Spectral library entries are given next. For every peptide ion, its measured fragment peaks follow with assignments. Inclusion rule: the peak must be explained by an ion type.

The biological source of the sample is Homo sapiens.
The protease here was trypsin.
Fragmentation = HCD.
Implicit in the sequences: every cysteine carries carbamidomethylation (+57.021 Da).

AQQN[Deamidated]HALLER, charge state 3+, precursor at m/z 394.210
110.07 15 imm. H
175.12 28 y1
183.08 51 b2-17
200.11 56 b2
290.63 5 b5^2
304.17 16 y2
369.72 35 y6^2
388.54 51 prec-17^3
417.25 35 y3
418.23 12 y7-18^2
427.24 31 y7^2
482.26 89 y8-18^2
482.76 100 y8-17^2
491.27 64 y8^2
530.34 23 y4
546.29 27 y9-18^2
546.78 90 y9-17^2
555.30 5 y9^2
601.38 21 y5
738.44 6 y6
P(correct): 90%
Other contenders: AQQ[Deamidated]NHALLER 10%

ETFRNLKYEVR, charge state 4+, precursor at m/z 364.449
112.09 15 imm. R-17
120.08 99 imm. F
129.11 3 imm. R
136.08 34 imm. Y
158.09 7 y1-17
175.12 30 y1
213.09 6 b2-18
257.16 5 y2-17
258.63 6 b4-18^2
265.12 3 internal YE-28
271.15 7 internal RN
274.19 65 y2
283.65 9 y4^2
293.11 6 internal YE
304.17 6 internal FR
339.18 7 y5-17^2
347.70 12 y5^2
359.88 24 y8^3
384.23 9 internal RNL
385.22 17 y3-18
403.23 53 y3
408.90 11 y9^3
418.22 8 internal FRN
442.58 7 y10^3
512.33 9 internal RNLK
516.25 19 b4-18
531.31 11 internal FRNL
548.28 8 y4-18
566.29 100 y4
630.30 16 b5-18
694.39 18 y5
743.38 3 b6-18
P(correct): 99%

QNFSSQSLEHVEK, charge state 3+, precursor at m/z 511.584
110.07 15 imm. H
120.08 100 imm. F
129.10 19 y1-18
130.09 16 y1-17
147.11 28 y1
198.09 20 internal SQ-18
216.10 22 internal SQ
225.10 20 b2-18
226.08 30 b2-17
237.13 14 internal HV
243.11 16 b2
256.65 9 y4^2
258.15 16 y2-18
267.11 12 internal EH
276.16 21 y2
348.17 9 internal EHV-18
366.18 14 internal EHV
372.16 14 b3-18
373.15 15 b3-17
375.22 24 y3
421.22 16 y7^2
459.20 11 b4-18
460.18 9 b4-17
467.23 12 internal SLEH
476.25 18 y8-18^2
476.74 33 y8-17^2
505.58 24 prec-18^3
519.76 11 y9-18^2
528.77 30 y9^2
546.23 15 b5-18
570.76 10 b10-18^2
572.29 38 y10^2
623.32 16 y5-18
641.33 56 y5
645.82 13 y11^2
674.29 13 b6-18
754.41 37 y6
761.32 14 b7-18
841.44 90 y7
952.47 12 y8-17
1003.45 9 b9-18
1056.53 10 y9
P(correct): 99%

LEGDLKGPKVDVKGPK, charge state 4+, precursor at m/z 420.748
102.06 12 imm. E
129.10 100 y1-18
130.09 10 y1-17
147.11 11 y1
215.14 20 a2
226.15 9 y2-18
243.13 6 b2
244.17 6 y2
264.68 7 y5^2
283.18 9 y3-18
301.19 18 y3
382.25 4 internal GPKV
411.27 6 y4-18
429.28 9 y4
512.81 10 y10^2
528.35 6 y5
576.86 5 y11^2
625.36 4 y6-18
633.40 3 y12^2
643.38 13 y6
724.44 3 y7-18
742.45 6 y7
870.53 2 y8
P(correct): 99%